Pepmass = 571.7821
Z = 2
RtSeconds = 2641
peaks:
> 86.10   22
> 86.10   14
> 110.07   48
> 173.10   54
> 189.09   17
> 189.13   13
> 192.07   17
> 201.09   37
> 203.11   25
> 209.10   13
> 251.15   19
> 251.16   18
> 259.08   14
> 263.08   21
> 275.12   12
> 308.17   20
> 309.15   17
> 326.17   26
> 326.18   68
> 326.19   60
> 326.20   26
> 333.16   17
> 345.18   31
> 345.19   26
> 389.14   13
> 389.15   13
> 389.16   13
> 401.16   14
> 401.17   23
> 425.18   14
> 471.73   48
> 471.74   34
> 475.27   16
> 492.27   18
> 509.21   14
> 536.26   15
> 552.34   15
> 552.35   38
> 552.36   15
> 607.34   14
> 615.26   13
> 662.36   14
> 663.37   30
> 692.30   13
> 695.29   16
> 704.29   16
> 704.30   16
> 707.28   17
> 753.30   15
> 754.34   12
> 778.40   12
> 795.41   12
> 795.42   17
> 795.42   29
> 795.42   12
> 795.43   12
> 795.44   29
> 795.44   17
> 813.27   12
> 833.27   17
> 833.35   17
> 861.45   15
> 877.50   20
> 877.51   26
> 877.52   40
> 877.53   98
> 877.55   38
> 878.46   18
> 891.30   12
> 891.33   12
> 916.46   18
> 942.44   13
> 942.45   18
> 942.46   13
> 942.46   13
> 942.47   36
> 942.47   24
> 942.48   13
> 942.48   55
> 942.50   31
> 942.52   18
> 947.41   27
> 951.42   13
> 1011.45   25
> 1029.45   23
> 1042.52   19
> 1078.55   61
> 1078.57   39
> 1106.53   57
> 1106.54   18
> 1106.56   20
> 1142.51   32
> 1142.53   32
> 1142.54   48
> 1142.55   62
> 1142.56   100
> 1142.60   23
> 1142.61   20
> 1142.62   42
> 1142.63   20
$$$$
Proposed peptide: AEM[+15.9949]DQILHGL, confident, 99%
PTMs: oxidation on M3
Elemental formula: C48H79N13O17S
Mass error: +5.1 ppm
Intensity explained: 19%
Bonds covered: 7 of 9
Protein match: Argininosuccinate lyase (ASL, P04424)
Observed mass: 1141.550 Da
Peak identities:
ion	m/z
Imm-L/I	86.10
Imm-H	110.07
b2	201.09
y3-H2O	308.17
y3	326.18
y8++	471.74
y9++	536.26
y5	552.35
b6	704.29
y7	795.44
y8	942.47
b9	1011.45
p	1142.56

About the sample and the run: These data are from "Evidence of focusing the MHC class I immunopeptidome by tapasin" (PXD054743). Taxonomy: Homo sapiens. Experimental condition: strain: LCL 721.220; material: B-lymphoblast cell line; genotype: HLA-B*44:05 with tapasin; extract: MHC class I immunoaffinity purified peptides, acid eluted; fraction: 6. These are peptides measured without any protease digest. Note that the instrument was TripleTOF 5600.